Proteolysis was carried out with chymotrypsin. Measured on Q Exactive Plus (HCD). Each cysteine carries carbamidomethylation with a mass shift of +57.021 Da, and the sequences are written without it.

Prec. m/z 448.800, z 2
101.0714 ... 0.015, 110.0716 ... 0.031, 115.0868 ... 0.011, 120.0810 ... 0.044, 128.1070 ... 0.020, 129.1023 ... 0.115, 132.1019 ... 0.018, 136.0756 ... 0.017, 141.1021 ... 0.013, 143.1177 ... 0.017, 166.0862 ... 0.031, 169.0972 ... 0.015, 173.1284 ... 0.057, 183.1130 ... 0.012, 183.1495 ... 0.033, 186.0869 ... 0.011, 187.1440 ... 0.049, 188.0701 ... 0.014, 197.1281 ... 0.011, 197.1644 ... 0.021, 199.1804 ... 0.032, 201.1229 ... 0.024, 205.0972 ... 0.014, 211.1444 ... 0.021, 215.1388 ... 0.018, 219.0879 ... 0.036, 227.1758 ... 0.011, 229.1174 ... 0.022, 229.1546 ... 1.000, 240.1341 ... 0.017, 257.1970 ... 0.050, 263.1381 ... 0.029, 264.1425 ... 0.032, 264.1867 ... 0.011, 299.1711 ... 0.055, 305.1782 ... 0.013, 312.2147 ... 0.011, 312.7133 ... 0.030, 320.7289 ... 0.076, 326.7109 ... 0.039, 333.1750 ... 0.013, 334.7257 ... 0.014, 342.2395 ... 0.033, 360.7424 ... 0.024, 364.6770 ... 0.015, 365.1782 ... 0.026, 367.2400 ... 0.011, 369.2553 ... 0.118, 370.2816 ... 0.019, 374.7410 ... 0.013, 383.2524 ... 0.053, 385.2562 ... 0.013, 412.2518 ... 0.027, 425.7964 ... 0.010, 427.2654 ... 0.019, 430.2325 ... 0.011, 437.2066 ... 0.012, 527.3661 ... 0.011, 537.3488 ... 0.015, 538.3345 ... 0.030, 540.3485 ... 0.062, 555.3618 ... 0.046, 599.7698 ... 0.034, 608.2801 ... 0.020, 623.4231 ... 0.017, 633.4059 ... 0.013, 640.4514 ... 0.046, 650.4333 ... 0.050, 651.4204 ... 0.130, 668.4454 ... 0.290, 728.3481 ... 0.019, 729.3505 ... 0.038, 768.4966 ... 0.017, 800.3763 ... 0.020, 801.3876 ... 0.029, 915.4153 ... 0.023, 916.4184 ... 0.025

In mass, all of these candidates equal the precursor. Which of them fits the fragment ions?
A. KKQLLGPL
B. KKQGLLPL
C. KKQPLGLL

Choice B (KKQGLLPL).

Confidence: 99%
Identified fragments: 229.15 [y2]; 668.45 [b6]; 651.42 [b6-17]; 299.17 [int. QGL]; 383.25 [b7^2+]; 257.20 [b2]; 650.43 [b6-18]; 640.45 [a6]; 555.36 [b5]; 342.24 [y3]; 199.18 [int. LL-28]; 538.33 [b5-17]; 211.14 [y2-18]; 427.27 [int. KQGL]; 132.10 [y1]; 768.50 [y7]; 537.35 [b5-18]; 101.07 [immonium Q]; 334.73 [b6^2+]; 385.26 [b3]; 374.74 [b7-17^2+]; 186.09 [int. QG]; 527.37 [a5]; 227.18 [int. LL]